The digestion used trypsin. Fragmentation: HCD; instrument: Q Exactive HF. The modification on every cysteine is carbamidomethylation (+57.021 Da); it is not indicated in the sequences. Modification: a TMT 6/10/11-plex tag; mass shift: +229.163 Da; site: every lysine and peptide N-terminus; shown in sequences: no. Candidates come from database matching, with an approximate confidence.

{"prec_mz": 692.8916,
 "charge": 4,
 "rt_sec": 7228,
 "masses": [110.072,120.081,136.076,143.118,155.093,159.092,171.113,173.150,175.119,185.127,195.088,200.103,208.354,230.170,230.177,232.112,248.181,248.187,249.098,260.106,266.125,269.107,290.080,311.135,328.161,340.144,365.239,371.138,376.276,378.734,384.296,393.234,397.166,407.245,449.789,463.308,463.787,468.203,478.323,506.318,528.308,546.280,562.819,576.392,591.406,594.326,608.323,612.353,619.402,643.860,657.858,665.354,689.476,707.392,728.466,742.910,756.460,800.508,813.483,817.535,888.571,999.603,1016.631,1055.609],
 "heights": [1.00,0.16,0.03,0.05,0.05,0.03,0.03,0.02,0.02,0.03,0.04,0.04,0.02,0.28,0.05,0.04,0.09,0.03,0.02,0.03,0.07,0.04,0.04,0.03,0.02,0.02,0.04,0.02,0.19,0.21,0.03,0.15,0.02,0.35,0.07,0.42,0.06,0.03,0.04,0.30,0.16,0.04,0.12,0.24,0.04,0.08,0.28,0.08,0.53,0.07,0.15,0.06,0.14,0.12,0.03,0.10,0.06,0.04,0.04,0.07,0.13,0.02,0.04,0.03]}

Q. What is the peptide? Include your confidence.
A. {"YLLHGLECVVAMHQAQLISK": "99%"}

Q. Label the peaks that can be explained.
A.
110.072  H immonium
136.076  Y immonium
143.118  GL-28 internal
171.113  GL internal
195.088  HG internal
200.103  QA internal
230.170  tag ion
232.112  CV-28 internal
260.106  CV internal
266.125  HQ internal
269.107  MH internal
290.080  EC internal
328.161  QAQ internal
340.144  AMH internal
365.239  a1
376.276  y1
378.734  b4^2+
393.234  b1
397.166  MHQ internal
407.245  b5^2+
463.308  y2
463.787  b6^2+
468.203  AMHQ internal
478.323  a2
506.318  b2
528.308  b7^2+
576.392  y3
591.406  a3
608.323  b8^2+
619.402  b3
657.858  b9^2+
689.476  y4
707.392  b10^2+
728.466  a4
742.910  b11^2+
756.460  b4
800.508  y5-17
813.483  b5
817.535  y5
888.571  y6
999.603  y7-17
1016.631  y7
1055.609  b7

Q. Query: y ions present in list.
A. y1, y2, y3, y4, y5, y6 and y7.